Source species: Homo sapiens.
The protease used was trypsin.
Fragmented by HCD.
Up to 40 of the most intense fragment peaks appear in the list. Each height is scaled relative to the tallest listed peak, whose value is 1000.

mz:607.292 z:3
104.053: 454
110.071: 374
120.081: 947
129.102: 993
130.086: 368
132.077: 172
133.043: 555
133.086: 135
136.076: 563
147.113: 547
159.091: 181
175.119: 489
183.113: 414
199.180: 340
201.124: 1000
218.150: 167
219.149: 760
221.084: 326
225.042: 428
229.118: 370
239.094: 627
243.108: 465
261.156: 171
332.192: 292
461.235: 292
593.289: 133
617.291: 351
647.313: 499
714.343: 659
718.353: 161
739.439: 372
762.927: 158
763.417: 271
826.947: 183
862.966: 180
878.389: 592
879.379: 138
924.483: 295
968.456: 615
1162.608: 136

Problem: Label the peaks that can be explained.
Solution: 147.113 (y1); 261.156 (y2); 332.192 (y3); 461.235 (y4); 647.313 (y5); 718.353 (y6); 878.389 (y7); 593.289 (y10^2+); 229.118 (b2); 129.102 (y1-18); 130.086 (y1-17); 617.291 (b5-18); 714.343 (b6-18); 924.483 (b8-18); 201.124 (a2); 133.043 (Imm-C(cam)); 136.076 (Imm-Y); 159.091 (Imm-W)

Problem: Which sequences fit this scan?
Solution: EVYKDPPLC[Carbamidomethyl]AWEANK
P(correct): 99%

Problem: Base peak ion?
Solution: Peak m/z 201.124 -> a2: the first 2 residues (EV), charge 1+, minus CO.

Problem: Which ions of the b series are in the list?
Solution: b2.

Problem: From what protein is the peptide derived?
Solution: Sperm microtubule inner protein 6 (SPMIP6, Q8NCR6), residues 27 to 41.